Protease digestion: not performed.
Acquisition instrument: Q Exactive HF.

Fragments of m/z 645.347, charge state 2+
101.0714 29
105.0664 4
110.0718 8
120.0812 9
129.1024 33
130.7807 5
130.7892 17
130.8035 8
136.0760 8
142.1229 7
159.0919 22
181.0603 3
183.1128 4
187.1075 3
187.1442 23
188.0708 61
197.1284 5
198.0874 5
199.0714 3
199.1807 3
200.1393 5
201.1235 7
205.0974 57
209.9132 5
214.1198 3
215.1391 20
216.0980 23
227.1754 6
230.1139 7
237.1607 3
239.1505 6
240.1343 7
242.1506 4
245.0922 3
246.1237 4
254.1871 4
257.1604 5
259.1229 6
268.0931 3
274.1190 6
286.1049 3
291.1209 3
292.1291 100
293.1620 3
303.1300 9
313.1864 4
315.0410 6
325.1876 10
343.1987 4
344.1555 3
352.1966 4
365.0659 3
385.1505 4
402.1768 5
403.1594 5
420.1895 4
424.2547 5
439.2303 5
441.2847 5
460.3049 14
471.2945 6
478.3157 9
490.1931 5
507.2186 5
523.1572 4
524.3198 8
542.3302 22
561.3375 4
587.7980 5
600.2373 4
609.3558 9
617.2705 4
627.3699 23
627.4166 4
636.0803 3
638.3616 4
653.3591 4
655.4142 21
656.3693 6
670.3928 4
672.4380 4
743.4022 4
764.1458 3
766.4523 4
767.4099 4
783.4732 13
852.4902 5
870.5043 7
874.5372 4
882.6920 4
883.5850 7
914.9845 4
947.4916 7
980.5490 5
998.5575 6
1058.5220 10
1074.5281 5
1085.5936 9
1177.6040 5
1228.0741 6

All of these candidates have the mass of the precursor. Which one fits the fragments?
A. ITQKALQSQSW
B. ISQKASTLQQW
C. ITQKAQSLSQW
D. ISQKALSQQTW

A = ITQKALQSQSW. b and y ions matched in the spectrum: 14 for A, 3 for B, 10 for C and 3 for D.

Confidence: confident
Annotated peaks: 292.1291 is y(2) | 205.0974 is y(1) | 101.0714 is imm(Q) | 216.0980 is internal-QS | 187.1442 is a(2) | 159.0919 is imm(W) | 542.3302 is b(5) | 655.4142 is b(6) | 215.1391 is b(2) | 783.4732 is b(7) | 325.1876 is b(3)-H2O | 1058.5220 is y(9)-NH3 | 303.1300 is internal-SQS | 1085.5936 is b(10) | 524.3198 is b(5)-H2O | 947.4916 is y(8) | 230.1139 is internal-TQ | 870.5043 is b(8) | 274.1190 is y(2)-H2O | 998.5575 is b(9) | 471.2945 is b(4) | 980.5490 is b(9)-H2O | 852.4902 is b(8)-H2O | 402.1768 is y(3)-H2O | 507.2186 is y(4) | 490.1931 is y(4)-NH3 | 200.1393 is internal-KA | 441.2847 is internal-QKAL | 198.0874 is internal-QS-H2O | 257.1604 is internal-QK | 403.1594 is y(3)-NH3 | 197.1284 is b(2)-H2O | 617.2705 is y(5)-H2O | 242.1506 is internal-LQ | 313.1864 is internal-ALQ | 627.4166 is a(6) | 343.1987 is b(3) | 420.1895 is y(3) | 766.4523 is b(7)-NH3 | 344.1555 is internal-QSQ